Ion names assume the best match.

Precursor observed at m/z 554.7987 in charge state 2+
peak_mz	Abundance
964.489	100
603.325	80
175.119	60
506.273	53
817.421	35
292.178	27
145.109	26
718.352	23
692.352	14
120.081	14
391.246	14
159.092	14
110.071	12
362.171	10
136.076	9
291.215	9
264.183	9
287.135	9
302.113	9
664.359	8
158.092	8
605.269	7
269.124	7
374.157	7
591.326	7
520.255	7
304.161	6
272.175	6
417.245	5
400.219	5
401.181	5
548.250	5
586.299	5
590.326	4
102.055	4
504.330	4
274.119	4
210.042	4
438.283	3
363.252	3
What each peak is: 175.119 = y1 +R | 304.161 = y2 +E | 417.245 = y3 +I | 603.325 = y4 +W | 718.352 = y5 +D | 817.421 = y6 +V | 292.178 = b1 +[+144.1021]-F | 391.246 = b2 +V | 506.273 = b3 +D | 692.352 = b4 +W | 158.092 = y1-17 | 287.135 = y2-17 | 400.219 = y3-17 | 586.299 = y4-17 | 264.183 = a1 | 363.252 = a2 | 664.359 = a4 | 274.119 = int. DW-28 | 302.113 = int. DW | 401.181 = int. VDW | 102.055 = immonium E | 120.081 = immonium F | 159.092 = immonium W | 145.109 = intact tag
Candidates, best first:
1. [+144.1021]-FVDWIER (confidence 99%)
Chemical formula: C50[13C]3H77N12[15N]O13
Calculated mass: 1107.5835 Da
Bond coverage: 6 of 6
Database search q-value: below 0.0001
Protein: Plasminogen (Plg, P20918)
Protein positions: 801-807

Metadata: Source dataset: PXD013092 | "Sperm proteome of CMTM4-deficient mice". Organism of origin: Mus musculus. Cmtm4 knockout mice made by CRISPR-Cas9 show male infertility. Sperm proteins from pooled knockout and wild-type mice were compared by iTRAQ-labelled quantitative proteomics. Experimental condition: material: sperm; itraq mix: Cmtm4 knockout and wild type. Digest: trypsin. Measured on Q Exactive.